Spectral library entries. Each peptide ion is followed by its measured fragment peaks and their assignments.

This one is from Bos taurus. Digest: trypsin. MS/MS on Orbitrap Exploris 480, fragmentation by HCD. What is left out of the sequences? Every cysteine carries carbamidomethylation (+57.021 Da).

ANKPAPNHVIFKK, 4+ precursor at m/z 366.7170
110.071 280 H immonium
113.071 35
115.086 31
120.081 72 F immonium
129.102 999 y1-H2O
130.086 152 y1-NH3
141.066 62
141.102 140
147.113 208 y1
155.118 26
167.081 25
169.060 29 b2-NH3
169.097 91
183.611 26
184.108 113
185.164 19
186.087 32 b2
192.123 16
195.076 16
196.618 42
198.123 44
207.112 15
208.108 22
209.092 210
209.139 22
212.103 64
213.159 19
219.129 50
225.134 17
226.118 160
227.642 52
235.082 18
237.134 28
243.145 28
252.109 37
252.134 34
257.197 28 y2-H2O
269.161 17
269.196 21
272.166 50
275.207 97 y2
276.170 98
279.144 17
280.103 14
296.171 14 b3-H2O
297.156 45 b3-NH3
297.192 15 KPA internal
314.181 16 b3
321.167 19
323.173 28
328.199 18 y8 3+
332.134 23
347.203 18
349.161 94 PNH internal
350.217 24 HVI internal
351.178 25 NHV internal
379.173 27
380.196 29
383.239 38 a4
385.219 20
386.247 56 y6 2+
394.208 38 b4-NH3
401.719 27
411.234 47 b4
420.235 19
422.276 85 y3
430.254 16
431.203 35
443.270 38 y7 2+
446.271 17
448.229 65 PNHV internal
464.260 27 b5-H2O
465.246 18 b9 2+
482.271 22 b5
482.790 50
483.283 63 y8-NH3 2+
489.256 16
491.795 224 y8 2+
517.252 34 PAPNH internal
519.268 21
527.312 60 y9 2+
535.360 118 y4
543.324 48
544.286 18
561.315 59 b6-H2O
567.326 16 y10-NH3 2+
575.839 51 y10 2+
588.324 14
616.320 33 PAPNHV internal
625.383 15
632.355 22
634.427 76 y5
693.366 15 b7
708.382 41 PNHVIF internal
729.404 31
771.488 64 y6
836.476 21
854.489 19
885.529 35 y7
982.583 80 y8
Estimated probability: 99%

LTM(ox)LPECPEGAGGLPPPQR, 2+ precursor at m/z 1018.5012
110.071 15
120.048 48
120.081 16
126.055 37
129.102 20
130.627 16
133.043 20 C(cam) immonium
138.055 89
144.065 16
148.042 18
168.065 28
169.133 18
173.522 17
173.532 23
173.633 14
173.644 17
175.119 55 y1
186.076 22
197.128 21 b2-H2O
199.107 17 PE-CO internal
204.087 61
215.139 30 b2
226.119 16 PQ internal
227.102 69 PE internal
230.114 14
233.131 85 M(ox)L-CO internal
244.129 18
249.090 43 TM(ox) internal
259.075 27
261.127 42 M(ox)L internal
280.165 30
344.164 201 b3-H2O
346.142 44
355.161 15 PEGA internal
359.138 32
362.174 380 b3
372.158 25
387.133 187 PEC internal
400.230 61 y3
447.263 70 a4
457.248 22 b4-H2O
459.225 28 TM(ox)LP internal
475.258 95 b4
480.255 20 y4-NH3
497.282 172 y4
500.217 19 LPEC internal
542.263 20
544.317 13 a5
554.294 17
572.309 16 b5
577.309 69 y5-NH3
582.289 27
588.318 15
588.811 14
594.335 999 y5
613.228 43 PECPE internal
668.327 52 y13 2+
670.250 17 PECPEG internal
701.357 18 b6
707.421 27 y6
718.375 13
741.287 36
742.314 24
748.302 28
764.443 40 y7
772.370 20 y15-H2O 2+
781.375 153 y15 2+
797.384 20 b7-CH4SO
821.463 149 y8
833.393 20 a7
837.916 37 y16 2+
855.318 18
861.383 47 b7
892.500 47 y9
940.415 29
949.522 161 y10
950.401 20
968.411 76
978.505 27
979.503 41
986.510 18
986.998 24
1000.475 14
1078.562 31 y11
1081.494 22
1157.616 17 y12-H2O
1158.587 16 y12-NH3
1175.616 625 y12
1329.585 17 b13
1335.647 152 y13
1378.663 17 b14-CH4SO
1424.646 14 b14-H2O
1430.682 18
1442.669 27 b14
1446.681 14 y14-H2O
1464.689 79 y14
1543.742 22 y15-H2O
1544.725 24 y15-NH3
1561.742 910 y15
1674.823 66 y16
Estimated probability: 99%